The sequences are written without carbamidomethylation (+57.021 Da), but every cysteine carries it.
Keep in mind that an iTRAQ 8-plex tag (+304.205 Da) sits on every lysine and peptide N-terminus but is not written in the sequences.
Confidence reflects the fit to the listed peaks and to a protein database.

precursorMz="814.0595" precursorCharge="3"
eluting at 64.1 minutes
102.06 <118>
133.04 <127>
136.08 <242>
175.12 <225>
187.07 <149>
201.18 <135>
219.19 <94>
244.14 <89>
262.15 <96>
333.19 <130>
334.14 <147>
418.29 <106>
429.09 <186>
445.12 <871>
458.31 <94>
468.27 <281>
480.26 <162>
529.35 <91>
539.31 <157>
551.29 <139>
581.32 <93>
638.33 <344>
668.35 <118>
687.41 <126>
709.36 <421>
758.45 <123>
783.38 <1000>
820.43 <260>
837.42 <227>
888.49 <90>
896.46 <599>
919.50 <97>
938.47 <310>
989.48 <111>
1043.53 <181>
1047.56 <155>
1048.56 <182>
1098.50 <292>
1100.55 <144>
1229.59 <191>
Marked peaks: 175.12: y1 | 262.15: y2 | 333.19: y3 | 480.26: y4 | 551.29: y5 | 638.33: y6 | 709.36: y7 | 837.42: y8 | 938.47: y9 | 1098.50: y10 | 468.27: b1 | 539.31: b2 | 668.35: b3 | 783.38: b4 | 896.46: b5 | 1043.53: b6 | 1100.55: b7 | 1229.59: b8 | 244.14: y2-H2O | 187.07: internal-GE | 334.14: internal-FGE | 102.06: immonium E | 133.04: immonium C(cam) | 136.08: immonium Y
Leading candidate: YAEDIFGEICTQASAFASR
Est. probability: 0.99
Runners-up: n/a
Modifications: only the fixed ones | Formula: C100[13C]7H162N27[15N]O35S | Theoretical neutral mass: 2439.1683 Da | Intensity explained: 68% | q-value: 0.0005 | Protein match: Wiskott-Aldrich syndrome protein family member (Wasf2, Q5FWU0)
Probable co-eluting peptide: LEGSEVQLVEYEASAAGLIR [z=3] - 458.31: y4 | 529.35: y5 | 687.41: y7 | 758.45: y8 | 820.43: b5 | 919.50: b6 | 1047.56: b7

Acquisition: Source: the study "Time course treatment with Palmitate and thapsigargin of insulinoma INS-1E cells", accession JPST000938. Species: Rattus rattus. Recorded for this sample: material: INS-1E insulinoma cells; strain: INS-1E. The protease here was trypsin. Instrument: LTQ Orbitrap Velos, HCD.